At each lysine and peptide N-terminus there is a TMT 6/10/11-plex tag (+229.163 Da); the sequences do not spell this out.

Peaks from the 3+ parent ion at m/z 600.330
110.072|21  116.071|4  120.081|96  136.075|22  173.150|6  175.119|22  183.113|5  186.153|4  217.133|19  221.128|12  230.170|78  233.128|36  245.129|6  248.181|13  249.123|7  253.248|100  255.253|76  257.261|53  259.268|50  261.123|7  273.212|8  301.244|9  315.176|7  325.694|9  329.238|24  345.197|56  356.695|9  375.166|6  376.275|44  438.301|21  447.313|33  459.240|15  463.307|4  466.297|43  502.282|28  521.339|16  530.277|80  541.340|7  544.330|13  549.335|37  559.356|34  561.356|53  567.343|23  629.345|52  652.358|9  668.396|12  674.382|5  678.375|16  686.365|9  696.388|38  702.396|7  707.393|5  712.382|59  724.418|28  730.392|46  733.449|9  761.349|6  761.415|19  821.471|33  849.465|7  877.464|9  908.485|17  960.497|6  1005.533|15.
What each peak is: 376.275 -> y1, 447.313 -> y2, 561.356 -> y3, 724.418 -> y4, 821.471 -> y5, 345.197 -> b1, 459.240 -> b3, 530.277 -> b4, 629.345 -> b5, 730.392 -> b6, 877.464 -> b7, 544.330 -> y3-NH3, 707.393 -> y4-NH3, 712.382 -> b6-H2O, 960.497 -> b8-H2O, 502.282 -> a4, 702.396 -> a6, 849.465 -> a7, 221.128 -> int. TF-CO, 233.128 -> int. PY-CO, 249.123 -> int. TF, 261.123 -> int. PY, 375.166 -> int. PYN, 120.081 -> immonium F, 136.075 -> immonium Y, 230.170 -> whole tag
Interpretation: N(deam)GGAVTFTPYNAK
Confidence: confident, 99%
Modifications: deamidation on N1 | Formula: C76[13C]8H129N17[15N]2O24 | Monoisotopic mass: 1797.9667 Da | Share of listed intensity explained: 52% | Backbone bonds with an ion: 11 of 12 | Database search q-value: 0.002 | Measured neutral mass: 1797.968 Da | Order not fixed by the main ion series: none

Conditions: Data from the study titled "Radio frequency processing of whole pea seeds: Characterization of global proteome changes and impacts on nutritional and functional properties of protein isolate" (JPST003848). Species: Lathyrus oleraceus subsp. oleraceus. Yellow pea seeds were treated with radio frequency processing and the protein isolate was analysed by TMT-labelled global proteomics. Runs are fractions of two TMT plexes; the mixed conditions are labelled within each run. Conditions of this sample: material: seed protein isolate. The digest was prepared with trypsin. Which instrument? Q Exactive.